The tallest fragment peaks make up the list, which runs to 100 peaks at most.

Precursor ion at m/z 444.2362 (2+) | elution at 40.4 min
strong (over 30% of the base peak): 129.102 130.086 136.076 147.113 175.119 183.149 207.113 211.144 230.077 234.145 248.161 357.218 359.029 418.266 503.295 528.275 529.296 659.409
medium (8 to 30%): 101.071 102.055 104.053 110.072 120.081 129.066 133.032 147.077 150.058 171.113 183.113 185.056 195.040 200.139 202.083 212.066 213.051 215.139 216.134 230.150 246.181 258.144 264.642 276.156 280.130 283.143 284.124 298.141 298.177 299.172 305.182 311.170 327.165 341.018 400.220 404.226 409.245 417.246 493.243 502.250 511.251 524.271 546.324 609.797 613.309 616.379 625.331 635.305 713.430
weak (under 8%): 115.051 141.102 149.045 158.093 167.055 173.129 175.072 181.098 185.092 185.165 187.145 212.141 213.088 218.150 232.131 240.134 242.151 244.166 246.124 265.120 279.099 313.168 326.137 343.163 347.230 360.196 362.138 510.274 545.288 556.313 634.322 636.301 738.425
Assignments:
- immonium Q, 101.071
- immonium M, 104.053
- y1, 150.058
- b2-NH3, 183.113
- b2, 200.139
- b5++, 264.642
- b3-H2O, 311.170
- b6++, 313.168
- y3, 360.196
- b4, 400.220
- b5-H2O, 510.274
- b5-NH3, 511.251
- b5, 528.275
- b6, 625.331
- b7, 738.425
Call: KAQ[Deamidated]AQPIM
Probability correct: 0.40
Lower-ranked matches: none close

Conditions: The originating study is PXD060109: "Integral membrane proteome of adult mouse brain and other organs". The sample comes from Mus musculus. The sample: genotype: wild type; material: kidney; extract: integral membrane fraction (carbonate-extracted); time: adult. Digestion: trypsin.